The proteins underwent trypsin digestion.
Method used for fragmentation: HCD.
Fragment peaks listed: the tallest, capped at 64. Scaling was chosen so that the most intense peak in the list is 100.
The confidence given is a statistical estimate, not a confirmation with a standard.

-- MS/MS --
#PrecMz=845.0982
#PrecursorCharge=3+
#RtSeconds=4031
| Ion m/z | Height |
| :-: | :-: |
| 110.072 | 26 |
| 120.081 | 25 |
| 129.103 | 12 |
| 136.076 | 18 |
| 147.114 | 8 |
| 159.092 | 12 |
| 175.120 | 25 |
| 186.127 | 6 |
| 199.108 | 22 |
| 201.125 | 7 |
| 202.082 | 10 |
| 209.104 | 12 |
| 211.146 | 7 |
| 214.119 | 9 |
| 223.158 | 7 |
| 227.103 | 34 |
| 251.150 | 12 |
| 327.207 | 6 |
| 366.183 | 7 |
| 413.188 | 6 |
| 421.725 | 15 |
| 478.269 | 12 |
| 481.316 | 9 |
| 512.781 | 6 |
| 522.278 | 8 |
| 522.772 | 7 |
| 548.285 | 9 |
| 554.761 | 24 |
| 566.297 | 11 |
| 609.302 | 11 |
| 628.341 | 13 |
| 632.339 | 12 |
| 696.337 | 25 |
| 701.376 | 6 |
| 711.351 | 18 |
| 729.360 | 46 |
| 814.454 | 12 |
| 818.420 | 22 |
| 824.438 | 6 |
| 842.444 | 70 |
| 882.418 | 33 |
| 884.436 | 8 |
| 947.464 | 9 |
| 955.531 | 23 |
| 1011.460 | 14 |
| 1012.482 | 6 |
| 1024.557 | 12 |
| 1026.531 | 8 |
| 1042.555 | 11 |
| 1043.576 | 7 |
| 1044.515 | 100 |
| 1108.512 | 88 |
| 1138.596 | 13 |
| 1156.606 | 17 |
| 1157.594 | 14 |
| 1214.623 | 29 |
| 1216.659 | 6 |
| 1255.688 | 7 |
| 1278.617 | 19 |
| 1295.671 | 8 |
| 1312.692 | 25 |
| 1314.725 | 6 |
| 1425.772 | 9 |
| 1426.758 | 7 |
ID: HLDLSYLLSNVGLPEWSSSM[Oxidation]IR 50%; or HLDLSYILSNVGLPEWSSSM[Oxidation]IR 50%
Observed mass: 2532.273 Da
Labelled peaks under the best match:
110.072: immonium H
136.076: immonium Y
159.092: immonium W
175.120: y1
199.108: PE-CO internal
201.125: LS internal
202.082: SN internal
211.146: LP internal
214.119: NV internal
223.158: a2
227.103: PE internal
251.150: b2
366.183: b3
421.725: b7 2+
478.269: b8 2+
512.781: b9-H2O 2+
522.278: y4
548.285: b5-H2O
554.761: y9 2+
566.297: b5
609.302: y5
628.341: b11 2+
632.339: y6-CH4SO
696.337: y6
711.351: b6-H2O
729.360: b6
814.454: a7
818.420: y7-CH4SO
824.438: b7-H2O
842.444: b7
882.418: y7
947.464: y8-CH4SO
955.531: b8
1011.460: y8
1024.557: b9-H2O
1042.555: b9
1044.515: y9-CH4SO
1108.512: y9
1138.596: b10-H2O
1156.606: b10
1157.594: y10-CH4SO
1214.623: y11-CH4SO
1278.617: y11
1295.671: b12-NH3
1312.692: b12
1425.772: b13